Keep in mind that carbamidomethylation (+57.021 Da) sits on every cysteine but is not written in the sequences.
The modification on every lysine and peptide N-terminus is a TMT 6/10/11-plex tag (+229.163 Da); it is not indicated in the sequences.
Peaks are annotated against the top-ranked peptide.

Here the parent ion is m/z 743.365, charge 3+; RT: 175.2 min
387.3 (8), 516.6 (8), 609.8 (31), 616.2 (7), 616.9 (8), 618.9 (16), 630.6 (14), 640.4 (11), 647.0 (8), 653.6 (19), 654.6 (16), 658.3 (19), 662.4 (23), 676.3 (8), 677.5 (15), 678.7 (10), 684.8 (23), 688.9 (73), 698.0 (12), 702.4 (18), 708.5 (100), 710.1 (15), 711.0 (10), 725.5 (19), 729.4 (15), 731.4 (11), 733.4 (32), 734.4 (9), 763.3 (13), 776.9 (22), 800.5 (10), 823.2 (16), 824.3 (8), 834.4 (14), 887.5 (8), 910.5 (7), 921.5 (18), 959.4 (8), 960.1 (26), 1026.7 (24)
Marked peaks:
| m/z | ion |
|---|---|
| 387.3 | y4 |
| 658.3 | y6-H2O |
| 662.4 | b9++ |
| 676.3 | y6 |
| 688.9 | b10-H2O++ |
| 698.0 | b10++ |
| 733.4 | b11++ |
| 763.3 | y7 |
| 776.9 | b12++ |
| 834.4 | y8 |
| 921.5 | b14++ |
| 1026.7 | b16++ |
First choice: LQLEYCSLSAASCEPLAS
Confidence: fairly high, 90%
Elemental formula: C92[13C]4H155N22[15N]O33S2
Theoretical neutral mass: 2227.0704 Da
Cleavages seen: 6 of 17
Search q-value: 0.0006
Source protein: Ribonuclease inhibitor (RNH1, P13489)
Protein's organism: Homo sapiens
Precursor neutral mass: 2227.073 Da
Peptide ends: one end was not made by the enzyme

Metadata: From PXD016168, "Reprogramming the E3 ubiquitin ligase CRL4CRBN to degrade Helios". Species sampled: Homo sapiens. Protease: trypsin. Instrument = Orbitrap Fusion Lumos; fragmentation = CID. Fragments were measured at unit resolution, so match them within 0.5 m/z.